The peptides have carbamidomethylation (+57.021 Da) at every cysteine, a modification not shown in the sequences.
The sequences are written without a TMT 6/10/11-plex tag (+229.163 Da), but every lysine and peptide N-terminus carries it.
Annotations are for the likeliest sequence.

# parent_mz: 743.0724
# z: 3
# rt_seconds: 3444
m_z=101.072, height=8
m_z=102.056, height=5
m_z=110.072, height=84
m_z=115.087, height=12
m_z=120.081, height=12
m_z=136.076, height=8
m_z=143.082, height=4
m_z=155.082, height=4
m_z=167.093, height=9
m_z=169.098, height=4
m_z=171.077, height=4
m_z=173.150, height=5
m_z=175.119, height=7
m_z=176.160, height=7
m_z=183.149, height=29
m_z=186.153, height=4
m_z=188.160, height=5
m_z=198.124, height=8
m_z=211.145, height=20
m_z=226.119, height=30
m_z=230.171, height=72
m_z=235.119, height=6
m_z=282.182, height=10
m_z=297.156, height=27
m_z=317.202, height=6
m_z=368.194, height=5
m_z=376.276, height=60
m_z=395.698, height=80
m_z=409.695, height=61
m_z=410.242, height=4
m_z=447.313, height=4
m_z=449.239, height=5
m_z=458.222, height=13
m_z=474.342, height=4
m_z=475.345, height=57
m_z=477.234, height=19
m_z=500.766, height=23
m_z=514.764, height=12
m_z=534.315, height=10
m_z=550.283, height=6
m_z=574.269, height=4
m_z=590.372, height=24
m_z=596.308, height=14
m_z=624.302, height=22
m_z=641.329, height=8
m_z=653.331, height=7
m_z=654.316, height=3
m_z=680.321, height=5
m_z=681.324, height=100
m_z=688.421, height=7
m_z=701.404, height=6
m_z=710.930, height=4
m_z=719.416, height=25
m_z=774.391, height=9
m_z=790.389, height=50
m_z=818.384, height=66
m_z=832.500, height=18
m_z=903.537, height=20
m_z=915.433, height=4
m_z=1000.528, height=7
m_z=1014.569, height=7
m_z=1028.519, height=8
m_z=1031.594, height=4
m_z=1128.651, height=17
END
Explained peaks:
101.072  immonium Q
102.056  immonium E
110.072  immonium H
120.081  immonium F
169.098  internal-AP
183.149  internal-PL-CO
198.124  internal-PQ-CO
211.145  internal-PL
226.119  internal-PQ
230.171  intact tag
235.119  internal-HP
282.182  internal-PLA
297.156  internal-APQ
317.202  b1
368.194  internal-APQA
376.276  y1
409.695  b5²⁺
410.242  internal-LAPQ
449.239  a2
458.222  b6²⁺
475.345  y2
477.234  b2
514.764  b7²⁺
550.283  b8²⁺
590.372  y3
596.308  a3
624.302  b3
653.331  a4
681.324  b4
701.404  y4-H2O
719.416  y4
790.389  a5
818.384  b5
832.500  y5
903.537  y6
915.433  b6
1000.528  a7
1014.569  y7-NH3
1028.519  b7
1031.594  y7
1128.651  y8
Shortlist:
- SCFGHPLAPQALEDVK: very high, 99%
Mods: only the fixed ones; Matched intensity: 81%; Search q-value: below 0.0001; Observed mass: 2226.195 Da

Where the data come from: Organism of origin: Mus musculus. Conditions of this sample: material: skeletal muscle. Digestion protease: trypsin. Data were collected on Q Exactive HF.